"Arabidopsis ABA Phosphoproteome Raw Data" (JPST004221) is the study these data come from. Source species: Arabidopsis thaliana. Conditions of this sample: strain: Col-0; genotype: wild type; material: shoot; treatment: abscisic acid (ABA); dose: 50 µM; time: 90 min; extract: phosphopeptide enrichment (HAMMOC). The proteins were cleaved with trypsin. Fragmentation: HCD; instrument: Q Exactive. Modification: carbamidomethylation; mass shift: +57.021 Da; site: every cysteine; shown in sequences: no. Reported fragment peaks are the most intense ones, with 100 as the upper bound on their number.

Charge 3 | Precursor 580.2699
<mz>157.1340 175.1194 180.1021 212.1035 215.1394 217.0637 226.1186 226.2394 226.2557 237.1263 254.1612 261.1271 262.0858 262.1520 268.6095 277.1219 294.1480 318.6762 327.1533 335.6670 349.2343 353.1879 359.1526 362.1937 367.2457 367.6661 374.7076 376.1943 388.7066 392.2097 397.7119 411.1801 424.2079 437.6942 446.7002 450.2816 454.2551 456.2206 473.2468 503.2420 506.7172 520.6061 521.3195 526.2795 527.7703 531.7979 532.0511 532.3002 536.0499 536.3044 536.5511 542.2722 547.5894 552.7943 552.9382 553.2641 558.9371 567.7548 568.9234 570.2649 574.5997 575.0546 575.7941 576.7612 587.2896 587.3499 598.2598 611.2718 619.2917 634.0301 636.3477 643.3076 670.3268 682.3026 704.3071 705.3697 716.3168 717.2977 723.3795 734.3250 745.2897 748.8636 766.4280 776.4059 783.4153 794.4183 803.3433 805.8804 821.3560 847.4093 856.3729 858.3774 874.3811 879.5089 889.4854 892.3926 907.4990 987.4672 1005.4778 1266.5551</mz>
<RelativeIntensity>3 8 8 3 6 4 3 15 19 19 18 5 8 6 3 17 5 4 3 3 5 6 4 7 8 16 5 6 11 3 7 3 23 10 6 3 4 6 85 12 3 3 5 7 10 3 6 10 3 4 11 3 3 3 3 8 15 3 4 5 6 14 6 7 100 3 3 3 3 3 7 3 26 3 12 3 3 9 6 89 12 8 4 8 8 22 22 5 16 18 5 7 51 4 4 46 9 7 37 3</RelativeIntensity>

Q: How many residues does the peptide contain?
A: A total of 15 residues.

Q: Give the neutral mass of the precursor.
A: 1737.788 Da, i.e. (m/z − 1.00728) × 3.

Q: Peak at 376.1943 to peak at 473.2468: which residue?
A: The step is 97.0525; proline (P) has residue mass 97.0528 and matches it.

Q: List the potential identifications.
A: RPIT[Phospho]ADSALM[Oxidation]NPNSR (99%)

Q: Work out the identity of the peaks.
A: {"175.12": "y1", "212.10": "NP internal", "237.13": "y4²⁺", "254.16": "b2", "261.13": "LM[Oxidation] internal", "262.09": "M[Oxidation]N internal", "262.15": "y2", "294.15": "y5²⁺", "318.68": "b6-H3PO4²⁺", "349.23": "b3-H2O", "359.15": "b6-NH3²⁺", "362.19": "b7-H3PO4²⁺", "367.25": "b3", "367.67": "b6²⁺", "376.19": "y3", "392.21": "y7-CH4SO²⁺", "397.71": "b8-H3PO4²⁺", "411.18": "b7²⁺", "424.21": "y7²⁺", "437.69": "b8-H2O²⁺", "446.70": "b8²⁺", "450.28": "b4-H3PO4", "454.26": "b9-H3PO4²⁺", "456.22": "y4-NH3", "473.25": "y4", "503.24": "b9²⁺", "521.32": "b5-H3PO4", "527.77": "b10-H3PO4²⁺", "558.94": "prec-CH4SO³⁺", "567.75": "b10-H2O²⁺", "570.26": "y5-NH3", "574.60": "prec-NH3³⁺", "576.76": "b10²⁺", "587.29": "y5", "619.29": "b5", "636.35": "b6-H3PO4", "670.33": "y6-CH4SO", "682.30": "b12²⁺", "716.32": "b6-H2O", "717.30": "b6-NH3", "723.38": "b7-H3PO4", "734.33": "b6", "783.42": "y7-CH4SO", "794.42": "b8-H3PO4", "803.34": "b7-H2O", "821.36": "b7", "847.41": "y7", "874.38": "b8-H2O", "892.39": "b8", "907.50": "b9-H3PO4", "987.47": "b9-H2O", "1005.48": "b9", "1266.56": "b11"}

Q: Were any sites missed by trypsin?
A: There are none.

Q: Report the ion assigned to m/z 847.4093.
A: The peak at m/z 847.4093 is y7: the last 7 residues (LMNPNSR), charge 1+.